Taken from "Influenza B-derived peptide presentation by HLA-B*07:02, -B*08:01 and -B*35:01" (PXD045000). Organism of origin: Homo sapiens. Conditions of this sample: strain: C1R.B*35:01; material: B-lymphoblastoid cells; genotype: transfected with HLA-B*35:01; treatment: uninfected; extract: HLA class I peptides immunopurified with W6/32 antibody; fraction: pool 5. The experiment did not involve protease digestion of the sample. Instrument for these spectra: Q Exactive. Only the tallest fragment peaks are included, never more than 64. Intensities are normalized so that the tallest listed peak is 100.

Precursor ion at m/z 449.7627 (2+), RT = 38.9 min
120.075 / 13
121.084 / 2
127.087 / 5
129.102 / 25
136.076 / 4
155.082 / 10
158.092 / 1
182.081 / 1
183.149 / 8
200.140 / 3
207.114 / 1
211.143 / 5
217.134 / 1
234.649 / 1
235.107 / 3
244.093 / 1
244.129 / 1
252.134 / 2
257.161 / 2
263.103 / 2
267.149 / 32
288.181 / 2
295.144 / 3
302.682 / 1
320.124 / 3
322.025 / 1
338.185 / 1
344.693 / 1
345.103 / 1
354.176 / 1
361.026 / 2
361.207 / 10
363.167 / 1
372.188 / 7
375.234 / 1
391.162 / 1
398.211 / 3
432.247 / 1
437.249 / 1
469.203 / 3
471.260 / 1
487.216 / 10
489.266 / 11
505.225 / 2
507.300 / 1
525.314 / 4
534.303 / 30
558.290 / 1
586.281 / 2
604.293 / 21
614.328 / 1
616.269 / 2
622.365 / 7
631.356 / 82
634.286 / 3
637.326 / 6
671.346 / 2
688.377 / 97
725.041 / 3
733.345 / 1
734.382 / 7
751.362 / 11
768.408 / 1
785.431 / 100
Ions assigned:
ion	m/z
y1	182.081
y2	338.185
y3	437.249
y4	534.303
y5	631.356
y6	688.377
y6++	344.693
y7	785.431
b2	211.143
y5-NH3	614.328
y6-NH3	671.346
y7-NH3	768.408
a2	183.149
int(PG-CO)	127.087
int(PG)	155.082
int(PGP)	252.134
Imm-Y	136.076
Match: LPGPPVRY 0.99
Chemical formula: C43H67N11O10
Calculated monoisotopic mass: 897.5072 Da
Precursor mass error: +4.0 ppm
Share of listed intensity explained: 61%
Backbone bonds with an ion: 7 of 7
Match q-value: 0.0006
Protein match: Ubiquitin-like modifier-activating enzyme 6 (UBA6, A0AVT1)
Location: 1038-1045
Species: Homo sapiens
Observed mass: 897.511 Da
Stretches of unproven order: none